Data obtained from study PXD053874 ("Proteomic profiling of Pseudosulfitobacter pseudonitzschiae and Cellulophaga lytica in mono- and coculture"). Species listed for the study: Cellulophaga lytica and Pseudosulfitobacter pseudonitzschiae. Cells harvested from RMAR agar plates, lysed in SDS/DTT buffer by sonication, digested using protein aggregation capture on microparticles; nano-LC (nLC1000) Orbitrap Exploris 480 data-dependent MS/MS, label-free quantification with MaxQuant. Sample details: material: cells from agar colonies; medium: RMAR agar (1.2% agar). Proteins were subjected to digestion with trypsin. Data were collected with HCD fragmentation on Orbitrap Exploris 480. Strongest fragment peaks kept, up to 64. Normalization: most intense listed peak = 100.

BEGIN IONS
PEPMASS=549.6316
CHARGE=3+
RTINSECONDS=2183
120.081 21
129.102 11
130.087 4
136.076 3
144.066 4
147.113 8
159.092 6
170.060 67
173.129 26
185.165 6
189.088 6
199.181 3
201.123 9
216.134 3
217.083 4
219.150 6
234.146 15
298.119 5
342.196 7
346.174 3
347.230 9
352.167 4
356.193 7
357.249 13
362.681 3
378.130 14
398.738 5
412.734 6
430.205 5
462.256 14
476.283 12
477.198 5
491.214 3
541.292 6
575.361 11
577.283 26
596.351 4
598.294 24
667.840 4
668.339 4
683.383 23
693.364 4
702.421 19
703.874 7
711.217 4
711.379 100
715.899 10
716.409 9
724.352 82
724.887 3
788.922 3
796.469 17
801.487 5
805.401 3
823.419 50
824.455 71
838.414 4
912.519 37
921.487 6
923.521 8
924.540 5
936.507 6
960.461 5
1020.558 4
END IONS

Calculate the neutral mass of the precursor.
1645.873 Da. Working: subtract the proton mass 1.00728 from the m/z, then multiply by 3.

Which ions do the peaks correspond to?
- 120.081: Imm-F
- 129.102: y1-H2O
- 130.087: y1-NH3
- 147.113: y1
- 173.129: int. LS-CO
- 189.088: a2
- 201.123: int. LS
- 216.134: y2-H2O
- 217.083: b2
- 234.146: y2
- 347.230: y3
- 356.193: b7 2+
- 362.681: y6 2+
- 378.130: int. FDD
- 412.734: b8 2+
- 430.205: b4
- 462.256: y4
- 477.198: int. VFDD
- 491.214: int. FDDL
- 577.283: y5
- 598.294: b6
- 683.383: a7
- 693.364: b7-H2O
- 711.379: b7
- 715.899: y13 2+
- 724.352: y6
- 796.469: a8
- 823.419: y7
- 824.455: b8
- 936.507: y8

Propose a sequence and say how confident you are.
1. DTGRPALIVFDDLSK (confidence 0.99)

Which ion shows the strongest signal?
The identity of the m/z 711.379 peak is b7: the first 7 residues (DTGRPAL), charge 1+.

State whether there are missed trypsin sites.
None.